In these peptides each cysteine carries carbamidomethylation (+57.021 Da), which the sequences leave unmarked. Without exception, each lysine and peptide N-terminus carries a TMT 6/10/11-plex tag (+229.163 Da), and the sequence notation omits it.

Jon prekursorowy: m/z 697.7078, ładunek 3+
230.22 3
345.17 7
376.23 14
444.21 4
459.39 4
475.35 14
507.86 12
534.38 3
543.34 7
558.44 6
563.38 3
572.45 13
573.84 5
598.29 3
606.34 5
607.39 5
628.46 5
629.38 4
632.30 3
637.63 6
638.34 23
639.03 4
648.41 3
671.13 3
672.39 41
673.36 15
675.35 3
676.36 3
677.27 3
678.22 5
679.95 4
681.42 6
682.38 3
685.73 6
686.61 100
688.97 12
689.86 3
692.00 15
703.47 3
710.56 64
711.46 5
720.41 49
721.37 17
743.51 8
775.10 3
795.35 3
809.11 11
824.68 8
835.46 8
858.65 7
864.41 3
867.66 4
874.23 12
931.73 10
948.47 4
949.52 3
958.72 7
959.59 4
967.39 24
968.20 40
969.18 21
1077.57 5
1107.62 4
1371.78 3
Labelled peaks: y1 +K 376.23 | y2 +V 475.35 | y3 +M 606.34 | y4 +N 720.41 | y5 +D 835.46 | y6 +I 948.47 | y7 +E 1077.57 | y10 2+ +ARD 710.56 | y11 2+ +E 775.10 | y12 2+ +V 824.68 | y13 2+ +V 874.23 | b1 +D 345.17 | b2 +V 444.21 | b3 +V 543.34 | b4 +E 672.39 | b7 2+ +ARD 507.86 | b8 2+ +E 572.45 | b10 +ID 1371.78 | b10 2+ 686.61 | b12 2+ +NM 809.11 | b13 2+ +V 858.65 | y4-NH3 703.47 | b5 or b11 2+ 743.51 | p-H2O 3+ 692.00 | b4 isotope 673.36 | y4 isotope 721.37
Suggested sequence: DVVEARDEIDNMVK
Probability: 99%
Modified residues: only the fixed ones; Elemental formula: C83[13C]8H153N21[15N]2O30S; Monoisotopic mass: 2090.1083 Da; Backbone bonds with an ion: 11 of 13; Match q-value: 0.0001; Precursor neutral mass: 2090.102 Da; Stretches of unproven order: A5-D7

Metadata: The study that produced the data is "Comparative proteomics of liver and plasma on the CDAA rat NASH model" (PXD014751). Source organism: Rattus norvegicus. Recorded for this sample: strain: Han Wistar (RjHan:WI); time: 12 weeks on diet; diet: CDAA and CSAA animals mixed in one TMT plex. The peptides result from digestion with trypsin. Data were collected with CID fragmentation on Orbitrap Fusion Lumos. MS2 resolution: low (0.5 m/z tolerance).